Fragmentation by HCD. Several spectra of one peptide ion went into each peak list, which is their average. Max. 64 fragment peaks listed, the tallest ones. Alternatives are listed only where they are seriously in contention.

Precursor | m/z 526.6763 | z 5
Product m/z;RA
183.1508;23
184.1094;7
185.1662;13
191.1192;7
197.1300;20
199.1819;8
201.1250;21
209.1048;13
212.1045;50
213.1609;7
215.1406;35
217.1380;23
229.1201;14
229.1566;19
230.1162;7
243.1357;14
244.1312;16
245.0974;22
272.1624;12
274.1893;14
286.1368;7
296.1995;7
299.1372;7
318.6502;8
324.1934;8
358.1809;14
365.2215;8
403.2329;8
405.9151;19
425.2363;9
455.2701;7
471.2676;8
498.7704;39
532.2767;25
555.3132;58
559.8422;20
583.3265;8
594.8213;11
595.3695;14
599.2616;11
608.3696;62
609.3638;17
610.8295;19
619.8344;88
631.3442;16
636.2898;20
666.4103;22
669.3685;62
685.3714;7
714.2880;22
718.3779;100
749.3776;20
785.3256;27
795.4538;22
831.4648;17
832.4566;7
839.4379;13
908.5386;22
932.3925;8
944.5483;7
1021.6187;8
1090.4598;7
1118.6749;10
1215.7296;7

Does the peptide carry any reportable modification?
None.

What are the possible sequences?
AHADGFDAFASPNLPPLLEAGIHIR
Confidence: 99%

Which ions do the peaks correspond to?
- 608.3696: y11++
- 785.3256: b8
- 714.2880: b7
- 795.4538: y7
- 908.5386: y8
- 666.4103: y6
- 559.8422: y10++
- 405.9151: y11+++
- 595.3695: y5
- 209.1048: b2
- 599.2616: b6
- 1118.6749: y10
- 932.3925: b9
- 1021.6187: y9
- 1090.4598: b11
- 1215.7296: y11
- 299.1372: int SPN

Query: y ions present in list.
y5, y6, y7, y8, y9, y10 and y11.

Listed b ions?
b2, b6, b7, b8, b9 and b11.

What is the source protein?
L-asparaginase 1 (ansA, P0A962), residues 164 to 188.

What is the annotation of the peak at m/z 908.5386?
At m/z 908.5386: y8, corresponding to the last 8 residues (LEAGIHIR), charge 1+.